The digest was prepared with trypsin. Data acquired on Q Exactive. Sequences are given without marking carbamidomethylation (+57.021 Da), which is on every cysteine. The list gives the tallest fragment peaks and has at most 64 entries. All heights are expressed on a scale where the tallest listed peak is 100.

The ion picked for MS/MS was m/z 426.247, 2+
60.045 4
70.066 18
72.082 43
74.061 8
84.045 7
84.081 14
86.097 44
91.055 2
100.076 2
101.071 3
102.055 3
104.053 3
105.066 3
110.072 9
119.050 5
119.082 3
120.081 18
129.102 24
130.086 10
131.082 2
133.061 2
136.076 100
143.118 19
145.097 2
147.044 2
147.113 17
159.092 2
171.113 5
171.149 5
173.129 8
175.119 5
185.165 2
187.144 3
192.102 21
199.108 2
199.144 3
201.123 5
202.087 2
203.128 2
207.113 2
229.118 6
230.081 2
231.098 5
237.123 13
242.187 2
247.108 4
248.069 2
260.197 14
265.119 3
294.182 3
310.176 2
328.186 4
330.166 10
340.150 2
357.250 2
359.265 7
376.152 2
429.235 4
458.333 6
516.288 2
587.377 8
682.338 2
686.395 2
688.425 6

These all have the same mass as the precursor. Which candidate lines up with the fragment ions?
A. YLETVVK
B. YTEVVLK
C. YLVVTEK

Choice B (YTEVVLK).

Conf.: secure, 99%
Identified fragments: y1 +K at 147.113, y2 +L at 260.197, y3 +V at 359.265, y4 +V at 458.333, y5 +E at 587.377, y6 +T at 688.425, b2 +YT at 265.119, y1-H2O at 129.102, y1-NH3 at 130.086, y2-H2O at 242.187, b2-H2O at 247.108, b3-H2O at 376.152, a2 at 237.123, internal VV-CO at 171.149, internal VV at 199.144, internal EV-CO at 201.123, internal EV at 229.118, internal TE at 231.098, internal EVV-H2O at 310.176, internal EVV at 328.186, internal TEV at 330.166, internal TEVV at 429.235, V immonium at 72.082, T immonium at 74.061, E-H2O immonium at 84.045, K-NH3 immonium at 84.081, L/I immonium at 86.097, E immonium at 102.055, Y immonium at 136.076